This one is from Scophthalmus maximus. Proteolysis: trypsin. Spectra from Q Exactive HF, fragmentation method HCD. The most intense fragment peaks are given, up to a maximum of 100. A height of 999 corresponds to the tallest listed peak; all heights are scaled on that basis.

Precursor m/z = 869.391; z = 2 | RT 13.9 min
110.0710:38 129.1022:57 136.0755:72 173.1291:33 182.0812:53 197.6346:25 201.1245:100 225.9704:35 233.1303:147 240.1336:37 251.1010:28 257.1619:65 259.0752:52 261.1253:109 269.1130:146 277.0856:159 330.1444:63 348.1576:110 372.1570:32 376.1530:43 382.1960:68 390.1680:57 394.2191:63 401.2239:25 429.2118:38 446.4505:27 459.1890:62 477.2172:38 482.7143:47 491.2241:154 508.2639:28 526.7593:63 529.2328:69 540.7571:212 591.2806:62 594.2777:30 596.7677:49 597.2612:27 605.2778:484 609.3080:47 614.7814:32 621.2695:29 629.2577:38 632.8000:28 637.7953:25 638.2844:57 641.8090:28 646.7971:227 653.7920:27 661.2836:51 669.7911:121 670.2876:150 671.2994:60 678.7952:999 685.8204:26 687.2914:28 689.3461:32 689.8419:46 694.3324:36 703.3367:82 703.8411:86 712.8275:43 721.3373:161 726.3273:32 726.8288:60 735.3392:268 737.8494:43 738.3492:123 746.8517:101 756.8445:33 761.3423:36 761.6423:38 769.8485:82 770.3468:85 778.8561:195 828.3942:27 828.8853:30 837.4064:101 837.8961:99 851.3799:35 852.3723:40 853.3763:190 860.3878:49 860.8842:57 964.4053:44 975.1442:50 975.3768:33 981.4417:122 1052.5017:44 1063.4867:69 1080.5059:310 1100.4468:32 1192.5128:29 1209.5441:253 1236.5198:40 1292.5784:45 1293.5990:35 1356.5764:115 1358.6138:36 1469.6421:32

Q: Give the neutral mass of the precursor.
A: Using (m/z − 1.00728) × 2, the mass is 1736.767 Da.

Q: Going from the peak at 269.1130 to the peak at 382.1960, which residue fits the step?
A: The gap equals 113.0830 and corresponds to leucine or isoleucine (L/I), which has a residue mass of 113.0841.

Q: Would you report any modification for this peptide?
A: Yes, modified as follows: oxidation on M11.

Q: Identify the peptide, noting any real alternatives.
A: KQHNTEDQVEM(+15.99)ISY (confidence 99%)

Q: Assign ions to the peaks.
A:
y1: 182.0812
y2: 269.1130
y3: 382.1960
y4: 529.2328
b2: 257.1619
b3: 394.2191
b4: 508.2639
b5: 609.3080
b6: 738.3492
b7: 853.3763
b8: 981.4417
b8^2+: 491.2241
b9: 1080.5059
b9^2+: 540.7571
b10: 1209.5441
b10^2+: 605.2778
b11: 1356.5764
b11^2+: 678.7952
b12: 1469.6421
b12^2+: 735.3392
b13^2+: 778.8561
y2-18: 251.1010
y5-64: 594.2777
b2-17: 240.1336
b6-17: 721.3373
b8-17: 964.4053
b8-17^2+: 482.7143
b9-17: 1063.4867
b10-17: 1192.5128
b10-17^2+: 596.7677
b11-64: 1292.5784
b11-18^2+: 669.7911
b11-17^2+: 670.2876
b12-18^2+: 726.3273
b12-17^2+: 726.8288
b13-18^2+: 769.8485
b13-17^2+: 770.3468
parent-18^2+: 860.3878
parent-17^2+: 860.8842
int IS-28: 173.1291
int IS: 201.1245
int M(+15.99)I-28: 233.1303
int EM(+15.99)-18: 259.0752
int M(+15.99)I: 261.1253
int EM(+15.99): 277.0856
int M(+15.99)IS: 348.1576
int EM(+15.99)I-18: 372.1570
int VEM(+15.99): 376.1530
int EM(+15.99)I: 390.1680
imm. H: 110.0710
imm. Y: 136.0755

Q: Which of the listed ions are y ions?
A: y1, y2, y3 and y4.

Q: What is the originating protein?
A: Putative monoacylglycerol lipase ABHD12-like (SMAX5B_009088, A0A2U9CHQ8), residues 317 to 330 (other genes whose proteins hold it: 2).

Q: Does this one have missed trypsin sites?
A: The sequence shows 1: after K1.

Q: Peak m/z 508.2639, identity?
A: The peak at m/z 508.2639 is b4: the first 4 residues (KQHN), charge 1+.